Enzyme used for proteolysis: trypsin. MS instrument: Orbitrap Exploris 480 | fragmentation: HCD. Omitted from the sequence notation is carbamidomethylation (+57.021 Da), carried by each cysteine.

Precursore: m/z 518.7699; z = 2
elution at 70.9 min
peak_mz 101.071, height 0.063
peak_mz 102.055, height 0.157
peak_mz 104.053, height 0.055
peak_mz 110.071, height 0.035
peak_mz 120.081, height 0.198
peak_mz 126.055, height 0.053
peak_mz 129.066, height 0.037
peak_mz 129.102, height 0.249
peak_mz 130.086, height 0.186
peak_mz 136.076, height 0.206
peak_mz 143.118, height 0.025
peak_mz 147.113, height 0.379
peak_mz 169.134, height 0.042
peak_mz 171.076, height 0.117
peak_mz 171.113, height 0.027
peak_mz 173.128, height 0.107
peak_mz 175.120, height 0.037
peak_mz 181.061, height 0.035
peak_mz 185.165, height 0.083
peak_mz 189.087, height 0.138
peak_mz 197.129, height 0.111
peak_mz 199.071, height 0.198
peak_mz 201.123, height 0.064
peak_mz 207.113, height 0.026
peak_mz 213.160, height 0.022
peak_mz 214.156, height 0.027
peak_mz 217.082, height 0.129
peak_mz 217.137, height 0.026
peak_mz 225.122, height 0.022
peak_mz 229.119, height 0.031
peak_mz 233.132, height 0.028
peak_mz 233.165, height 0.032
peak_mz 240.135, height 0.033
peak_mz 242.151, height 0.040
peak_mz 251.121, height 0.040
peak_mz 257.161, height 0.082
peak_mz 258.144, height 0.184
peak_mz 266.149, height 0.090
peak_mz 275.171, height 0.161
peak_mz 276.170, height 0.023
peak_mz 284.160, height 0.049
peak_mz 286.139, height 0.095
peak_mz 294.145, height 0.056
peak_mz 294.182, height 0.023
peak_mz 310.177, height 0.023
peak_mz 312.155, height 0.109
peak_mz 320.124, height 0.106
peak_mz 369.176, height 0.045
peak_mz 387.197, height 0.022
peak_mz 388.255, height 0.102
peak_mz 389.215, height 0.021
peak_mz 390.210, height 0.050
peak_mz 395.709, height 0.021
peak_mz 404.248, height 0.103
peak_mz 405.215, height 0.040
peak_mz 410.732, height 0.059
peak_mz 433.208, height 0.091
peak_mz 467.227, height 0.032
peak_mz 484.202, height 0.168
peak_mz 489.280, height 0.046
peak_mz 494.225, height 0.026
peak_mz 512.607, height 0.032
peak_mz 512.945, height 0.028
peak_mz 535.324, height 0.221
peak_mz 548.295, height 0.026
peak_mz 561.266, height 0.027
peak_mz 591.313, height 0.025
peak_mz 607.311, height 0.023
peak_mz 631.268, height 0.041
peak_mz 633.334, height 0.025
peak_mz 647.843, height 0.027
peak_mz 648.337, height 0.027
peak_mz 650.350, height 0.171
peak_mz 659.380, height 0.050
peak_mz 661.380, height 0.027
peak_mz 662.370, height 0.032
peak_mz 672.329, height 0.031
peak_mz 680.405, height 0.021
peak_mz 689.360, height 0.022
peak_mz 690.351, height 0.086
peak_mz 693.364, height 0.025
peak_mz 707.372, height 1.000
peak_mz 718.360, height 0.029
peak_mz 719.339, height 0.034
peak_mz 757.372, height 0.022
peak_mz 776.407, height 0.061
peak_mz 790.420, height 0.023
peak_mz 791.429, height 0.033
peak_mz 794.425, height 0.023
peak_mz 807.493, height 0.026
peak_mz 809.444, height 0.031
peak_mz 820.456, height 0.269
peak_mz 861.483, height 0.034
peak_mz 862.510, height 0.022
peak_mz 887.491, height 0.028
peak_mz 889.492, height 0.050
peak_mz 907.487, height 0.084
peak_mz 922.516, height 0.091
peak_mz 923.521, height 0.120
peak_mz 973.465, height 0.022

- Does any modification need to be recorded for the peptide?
  The answer is no.

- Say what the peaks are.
  147.113 [y1], 275.171 [y2], 388.255 [y3], 535.324 [y4], 650.350 [y5], 707.372 [y6], 820.456 [y7], 410.732 [y7++], 907.487 [y8], 217.082 [b2], 129.102 [y1-H2O], 130.086 [y1-NH3], 257.161 [y2-H2O], 258.144 [y2-NH3], 689.360 [y6-H2O], 690.351 [y6-NH3], 199.071 [b2-H2O], 312.155 [b3-H2O], 369.176 [b4-H2O], 484.202 [b5-H2O], 631.268 [b6-H2O], 102.055 [a1], 189.087 [a2], 143.118 [internal LG-CO], 171.113 [internal LG], 173.128 [internal SL-CO], 201.123 [internal SL], 214.156 [internal LQ-CO], 242.151 [internal LQ], 286.139 [internal LGD], 320.124 [internal GDF], 389.215 [internal FLQ], 433.208 [internal LGDF], 101.071 [Q immonium], 120.081 [F immonium]

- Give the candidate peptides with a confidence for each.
  1) ESLGDFLQK | 99%